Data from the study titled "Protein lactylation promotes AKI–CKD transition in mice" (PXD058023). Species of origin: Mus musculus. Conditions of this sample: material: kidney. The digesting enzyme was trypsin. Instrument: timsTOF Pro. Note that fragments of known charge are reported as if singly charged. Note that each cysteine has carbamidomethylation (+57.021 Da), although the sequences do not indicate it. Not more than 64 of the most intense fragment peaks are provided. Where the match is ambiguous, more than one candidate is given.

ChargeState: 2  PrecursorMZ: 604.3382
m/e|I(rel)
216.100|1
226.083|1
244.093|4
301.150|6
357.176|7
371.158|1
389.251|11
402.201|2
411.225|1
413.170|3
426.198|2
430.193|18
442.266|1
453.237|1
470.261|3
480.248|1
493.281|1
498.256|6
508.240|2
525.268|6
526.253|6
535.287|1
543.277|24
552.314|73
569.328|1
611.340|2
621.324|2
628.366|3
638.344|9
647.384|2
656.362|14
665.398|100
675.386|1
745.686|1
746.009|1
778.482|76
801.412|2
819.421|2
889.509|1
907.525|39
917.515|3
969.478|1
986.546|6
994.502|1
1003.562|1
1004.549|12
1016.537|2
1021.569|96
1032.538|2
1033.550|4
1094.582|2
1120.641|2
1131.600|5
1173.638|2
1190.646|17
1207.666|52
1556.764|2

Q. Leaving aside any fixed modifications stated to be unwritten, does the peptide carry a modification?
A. Yes, it has hydroxyisobutyrylation on K8.

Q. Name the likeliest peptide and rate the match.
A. SVNELIYK(+86.04)R
Chance of being right: 0.90

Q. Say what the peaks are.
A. internal-NE-CO (216.100); internal-NE-H2O (226.083); internal-NE (244.093); b3 (301.150); internal-NEL (357.176); y2 (389.251); a4 (402.201); b4-NH3 (413.170); b4 (430.193); internal-NELI (470.261); b5-H2O (525.268); b5-NH3 (526.253); y3-NH3 (535.287); b5 (543.277); y3 (552.314); a6 (628.366); y4-H2O (647.384); b6 (656.362); y4 (665.398); y5 (778.482); b7-H2O (801.412); b7 (819.421); y6-H2O (889.509); y6 (907.525); y7-H2O (1003.562); y7-NH3 (1004.549); b8-NH3 (1016.537); y7 (1021.569); b8 (1033.550); y8 (1120.641); precursor (1207.666)